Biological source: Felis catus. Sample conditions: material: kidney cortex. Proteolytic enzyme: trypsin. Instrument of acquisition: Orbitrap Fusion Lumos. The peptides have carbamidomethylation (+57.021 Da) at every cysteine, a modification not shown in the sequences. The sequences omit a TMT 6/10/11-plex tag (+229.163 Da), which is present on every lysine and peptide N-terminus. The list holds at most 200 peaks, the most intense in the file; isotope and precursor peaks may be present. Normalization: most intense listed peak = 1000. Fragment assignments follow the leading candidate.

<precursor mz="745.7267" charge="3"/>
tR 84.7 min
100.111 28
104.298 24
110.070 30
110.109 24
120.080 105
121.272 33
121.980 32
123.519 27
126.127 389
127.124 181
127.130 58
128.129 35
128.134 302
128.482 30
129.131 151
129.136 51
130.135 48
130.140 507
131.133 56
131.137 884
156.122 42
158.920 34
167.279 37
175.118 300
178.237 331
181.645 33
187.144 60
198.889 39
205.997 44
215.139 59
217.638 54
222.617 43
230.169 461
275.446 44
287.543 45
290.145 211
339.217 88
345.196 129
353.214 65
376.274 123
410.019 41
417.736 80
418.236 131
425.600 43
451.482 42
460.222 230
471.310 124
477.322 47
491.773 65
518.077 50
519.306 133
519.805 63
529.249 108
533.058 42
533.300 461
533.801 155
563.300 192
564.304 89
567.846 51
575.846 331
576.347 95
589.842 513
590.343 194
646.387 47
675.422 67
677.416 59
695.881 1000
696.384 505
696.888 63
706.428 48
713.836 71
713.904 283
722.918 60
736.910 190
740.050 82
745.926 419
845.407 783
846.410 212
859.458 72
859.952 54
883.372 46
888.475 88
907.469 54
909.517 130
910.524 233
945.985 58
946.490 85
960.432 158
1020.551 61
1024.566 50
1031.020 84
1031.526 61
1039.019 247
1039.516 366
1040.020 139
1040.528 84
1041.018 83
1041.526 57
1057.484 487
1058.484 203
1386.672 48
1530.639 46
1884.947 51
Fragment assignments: 175.118 (y1+), 290.145 (y2+), 845.407 (y8+), 960.432 (y9+), 1057.484 (y10+), 529.249 (y10++), 888.475 (y14++), 945.985 (y15++), 345.196 (b1+), 460.222 (b2+), 533.300 (b5++), 589.842 (b6++), 695.881 (b8++), 859.458 (b12++), 1031.020 (b15++), 740.050 (precursor-NH3+++), 120.080 (Imm-F), 230.169 (cleaved tag), 126.127 (reporter), 127.124 (reporter), 127.130 (reporter), 128.129 (reporter), 128.134 (reporter), 129.131 (reporter), 129.136 (reporter), 130.135 (reporter), 130.140 (reporter), 131.133 (reporter), 131.137 (reporter), 533.801 (b5++ isotope), 590.343 (b6++ isotope), 696.384 (b8++ isotope), 696.888 (b8++ 2nd isotope), 846.410 (y8+ isotope), 859.952 (b12++ isotope), 946.490 (y15++ isotope), 1031.526 (b15++ isotope), 1058.484 (y10+ isotope)
Peptide matches:
* DDFTKIPN[+0.9840]GVNGVEDR [0.99]
Modified residues: deamidation on N8
Calculated mass: 2234.1585 Da
Cleavages seen: 9 of 15
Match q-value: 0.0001
From protein: Amidohydrolase-related domain-containing protein (DPYS, A0ABI7YJM2)
Residues: 356-371
Measured neutral mass: 2234.158 Da